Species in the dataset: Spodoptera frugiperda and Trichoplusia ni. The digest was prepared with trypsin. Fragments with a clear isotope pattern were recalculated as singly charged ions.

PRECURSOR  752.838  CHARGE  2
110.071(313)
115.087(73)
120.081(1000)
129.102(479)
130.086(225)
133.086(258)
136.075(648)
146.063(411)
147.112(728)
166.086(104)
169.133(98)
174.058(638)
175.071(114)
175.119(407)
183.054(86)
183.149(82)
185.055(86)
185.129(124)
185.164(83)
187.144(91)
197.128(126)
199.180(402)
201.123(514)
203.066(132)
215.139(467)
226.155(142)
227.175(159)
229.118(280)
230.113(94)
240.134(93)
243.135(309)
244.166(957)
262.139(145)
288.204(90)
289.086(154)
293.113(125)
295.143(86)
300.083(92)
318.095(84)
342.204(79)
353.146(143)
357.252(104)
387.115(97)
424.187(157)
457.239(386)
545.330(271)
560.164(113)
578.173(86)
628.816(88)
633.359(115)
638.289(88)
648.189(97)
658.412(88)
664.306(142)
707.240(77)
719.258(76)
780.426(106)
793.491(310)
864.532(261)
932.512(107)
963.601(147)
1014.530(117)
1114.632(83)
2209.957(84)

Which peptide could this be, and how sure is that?
(ac)-MDSDSFFFELPK
Match confidence: secure
Could also be: n/a

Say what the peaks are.
| m/z | ion |
|---|---|
| 147.112 | y1 |
| 244.166 | y2 |
| 357.252 | y3 |
| 633.359 | y5 |
| 780.426 | y6 |
| 1014.530 | y8 |
| 174.058 | b1 |
| 289.086 | b2 |
| 578.173 | b5 |
| 129.102 | y1-H2O |
| 130.086 | y1-NH3 |
| 226.155 | y2-H2O |
| 560.164 | b5-H2O |
| 707.240 | b6-H2O |
| 146.063 | a1 |
| 300.083 | DSD-H2O internal |
| 318.095 | DSD internal |
| 424.187 | FFE internal |
| 120.081 | F immonium |

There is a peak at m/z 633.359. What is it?
m/z 633.359 is due to y5, that is, the last 5 residues (FELPK), charge 1+.